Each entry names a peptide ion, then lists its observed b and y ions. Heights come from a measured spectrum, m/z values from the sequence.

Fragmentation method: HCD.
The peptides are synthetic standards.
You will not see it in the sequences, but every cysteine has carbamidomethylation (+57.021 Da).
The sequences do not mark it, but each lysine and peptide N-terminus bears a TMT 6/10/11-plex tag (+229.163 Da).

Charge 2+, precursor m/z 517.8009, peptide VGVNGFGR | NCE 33
mz: 175.1190 i: 100 id: y1
mz: 232.1404 i: 3 id: y2
mz: 329.2386 i: 28 id: b1
mz: 386.2601 i: 13 id: b2
mz: 436.2303 i: 6 id: y4
mz: 485.3285 i: 19 id: b3
mz: 550.2732 i: 9 id: y5
mz: 599.3714 i: 14 id: b4
mz: 649.3416 i: 3 id: y6
mz: 656.3929 i: 32 id: b5
mz: 706.3631 i: 37 id: y7
mz: 803.4613 i: 16 id: b6
mz: 860.4828 i: 15 id: b7

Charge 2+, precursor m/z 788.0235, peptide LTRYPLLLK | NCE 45
mz: 343.2543 i: 82 id: b1
mz: 376.2757 i: 100 id: y1
mz: 444.3019 i: 43 id: b2
mz: 487.3052 i: 11 id: b6^2+
mz: 489.3598 i: 45 id: y2
mz: 543.8473 i: 3 id: b7^2+
mz: 566.3762 i: 5 id: y7^2+
mz: 600.4031 i: 62 id: b3
mz: 602.4438 i: 28 id: y3
mz: 616.9000 i: 3 id: y8^2+
mz: 715.5280 i: 7 id: y4
mz: 763.4664 i: 7 id: b4
mz: 812.5807 i: 46 id: y5
mz: 860.5192 i: 3 id: b5
mz: 973.6032 i: 9 id: b6
mz: 975.6440 i: 13 id: y6
mz: 1086.6873 i: 12 id: b7
mz: 1199.7714 i: 9 id: b8

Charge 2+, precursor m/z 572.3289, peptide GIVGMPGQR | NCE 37
mz: 175.1190 i: 54 id: y1
mz: 287.1917 i: 29 id: b1
mz: 303.1775 i: 3 id: y2
mz: 360.1990 i: 2 id: y3
mz: 400.2757 i: 41 id: b2
mz: 457.2518 i: 29 id: y4
mz: 499.3441 i: 26 id: b3
mz: 556.3656 i: 94 id: b4
mz: 588.2922 i: 7 id: y5
mz: 645.3137 i: 31 id: y6
mz: 687.4061 i: 100 id: b5
mz: 744.3821 i: 35 id: y7
mz: 784.4589 i: 1 id: b6
mz: 841.4803 i: 15 id: b7
mz: 857.4662 i: 13 id: y8

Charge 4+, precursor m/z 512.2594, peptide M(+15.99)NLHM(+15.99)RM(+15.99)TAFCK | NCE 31
mz: 268.6568 i: 24 id: y2^2+
mz: 342.1910 i: 17 id: y3^2+
mz: 348.8475 i: 1 id: b6^3+
mz: 371.1994 i: 8 id: b4^2+
mz: 376.2757 i: 65 id: y1
mz: 377.2056 i: 2 id: b1
mz: 431.5419 i: 17 id: b8^3+
mz: 444.7171 i: 2 id: b5^2+
mz: 455.2209 i: 22 id: b9^3+
mz: 481.5683 i: 3 id: y9^3+
mz: 491.2485 i: 21 id: b2
mz: 501.7511 i: 1 id: y6^2+
mz: 504.2437 i: 4 id: b10^3+
mz: 536.3064 i: 100 id: y2
mz: 557.5873 i: 1 id: b11^3+
mz: 579.8017 i: 4 id: y7^2+
mz: 604.3326 i: 14 id: b3
mz: 646.8092 i: 3 id: b8^2+
mz: 653.3194 i: 10 id: y8^2+
mz: 682.3278 i: 13 id: b9^2+
mz: 683.3748 i: 48 id: y3
mz: 721.8488 i: 6 id: y9^2+
mz: 754.4119 i: 5 id: y4
mz: 755.8619 i: 5 id: b10^2+
mz: 855.4596 i: 2 id: y5

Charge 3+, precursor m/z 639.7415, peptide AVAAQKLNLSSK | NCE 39
mz: 301.2073 i: 100 id: b1
mz: 376.2757 i: 34 id: y1
mz: 400.2757 i: 70 id: b2
mz: 463.3078 i: 41 id: y2
mz: 471.3128 i: 55 id: b3
mz: 514.3369 i: 66 id: b6^2+
mz: 542.3500 i: 34 id: b4
mz: 550.3398 i: 68 id: y3
mz: 570.8789 i: 30 id: b7^2+
mz: 624.4080 i: 16 id: y7^2+
mz: 627.9003 i: 68 id: b8^2+
mz: 663.4238 i: 43 id: y4
mz: 670.4086 i: 32 id: b5
mz: 684.4424 i: 23 id: b9^2+
mz: 688.4373 i: 18 id: y8^2+
mz: 723.9559 i: 20 id: y9^2+
mz: 727.9584 i: 16 id: b10^2+
mz: 759.4744 i: 36 id: y10^2+
mz: 771.4744 i: 5 id: b11^2+
mz: 777.4668 i: 45 id: y5
mz: 809.0086 i: 27 id: y11^2+
mz: 890.5508 i: 30 id: y6
mz: 1027.6664 i: 5 id: b6
mz: 1247.8087 i: 2 id: y7

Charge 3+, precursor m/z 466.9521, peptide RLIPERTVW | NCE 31
mz: 193.6393 i: 24 id: b1^2+
mz: 205.0972 i: 35 id: y1
mz: 250.1813 i: 17 id: b2^2+
mz: 304.1656 i: 4 id: y2
mz: 306.7234 i: 17 id: b3^2+
mz: 355.2498 i: 2 id: b4^2+
mz: 386.2713 i: 5 id: b1
mz: 394.2085 i: 23 id: y6^2+
mz: 419.7710 i: 16 id: b5^2+
mz: 497.8216 i: 5 id: b6^2+
mz: 499.3554 i: 5 id: b2
mz: 548.3455 i: 5 id: b7^2+
mz: 561.3143 i: 11 id: y4
mz: 597.8796 i: 8 id: b8^2+
mz: 612.4395 i: 5 id: b3
mz: 690.3569 i: 11 id: y5
mz: 787.4097 i: 100 id: y6
mz: 838.5348 i: 2 id: b5
mz: 900.4938 i: 12 id: y7
mz: 1013.5778 i: 7 id: y8

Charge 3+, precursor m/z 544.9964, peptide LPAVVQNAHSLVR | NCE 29
mz: 175.1190 i: 20 id: y1
mz: 306.1848 i: 21 id: y5^2+
mz: 341.7034 i: 5 id: y6^2+
mz: 343.2543 i: 22 id: b1
mz: 398.7249 i: 5 id: y7^2+
mz: 462.7541 i: 4 id: y8^2+
mz: 474.3035 i: 21 id: y4
mz: 511.3441 i: 32 id: b3
mz: 512.2883 i: 14 id: y9^2+
mz: 580.3429 i: 6 id: b9^2+
mz: 610.4125 i: 100 id: b4
mz: 611.3624 i: 41 id: y5
mz: 623.8589 i: 5 id: b10^2+
mz: 645.8675 i: 24 id: y12^2+
mz: 680.4009 i: 5 id: b11^2+
mz: 682.3995 i: 23 id: y6
mz: 709.4810 i: 40 id: b5
mz: 729.9351 i: 9 id: b12^2+
mz: 796.4424 i: 42 id: y7
mz: 837.5396 i: 4 id: b6
mz: 924.5010 i: 36 id: y8
mz: 951.5825 i: 6 id: b7
mz: 1022.6196 i: 4 id: b8